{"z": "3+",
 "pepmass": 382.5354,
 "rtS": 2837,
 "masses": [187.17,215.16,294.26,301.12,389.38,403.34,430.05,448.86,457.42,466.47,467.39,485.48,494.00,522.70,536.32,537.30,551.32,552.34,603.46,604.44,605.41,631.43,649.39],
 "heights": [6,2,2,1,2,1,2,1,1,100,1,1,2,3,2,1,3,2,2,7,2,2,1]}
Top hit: TIYHEVVER - 0.95
Modifications: none
Calculated mass: 1144.5877 Da
Precursor mass error: -2.9 ppm
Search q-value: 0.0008
From protein: Activator of Hsp90 ATPase homologue 1/2-like C-terminal domain-containing protein (B9G79_01250, A0A1Z3N489)
Position in protein: 73-81
Protein's organism: Bdellovibrio bacteriovorus
Order not shown by the fragments: Y3-R9
What each peak is: 466.47 is y(7) 2+ | 187.17 is a(2) | 522.70 is y(8) 2+

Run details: Sample details: organism: Bdellovibrio bacteriovorus; material: cells; extract: sucrose gradient top fraction (soluble cytosolic proteins); method: LTQ Orbitrap Velos, CID, 120 min stepped gradient. Cleaved with trypsin. The fragments were produced by CID. Fragment masses are of low resolution, good to about 0.5 m/z.